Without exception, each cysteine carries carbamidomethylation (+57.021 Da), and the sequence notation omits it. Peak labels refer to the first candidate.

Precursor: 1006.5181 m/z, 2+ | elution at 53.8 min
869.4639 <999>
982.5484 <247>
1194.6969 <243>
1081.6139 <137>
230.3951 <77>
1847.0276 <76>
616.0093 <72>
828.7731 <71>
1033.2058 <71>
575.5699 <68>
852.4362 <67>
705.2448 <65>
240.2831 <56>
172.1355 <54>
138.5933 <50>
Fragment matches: y8 = 869.4639 | y9 +L = 982.5484 | y10 +V = 1081.6139 | y11 +L = 1194.6969 | b6 = 705.2448 | y8-17 = 852.4362
Top hit: TAEECNILVLPPLMANAR - 90%
Chemical formula: C86H146N24O27S2; Mass error: -0.7 ppm; Cleavages seen: 5 of 17; Protein match: Glycerol-3-phosphate dehydrogenase [NAD(+)] (TGGT1_307570, S7UGS8); Protein's organism: Toxoplasma gondii; Precursor neutral mass: 2011.022 Da; Residues whose order the peaks leave open: T1-N6, P11-R18

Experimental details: Species sampled: Toxoplasma gondii GT1. The peptides result from digestion with trypsin. Acquisition was done on Q Exactive Plus.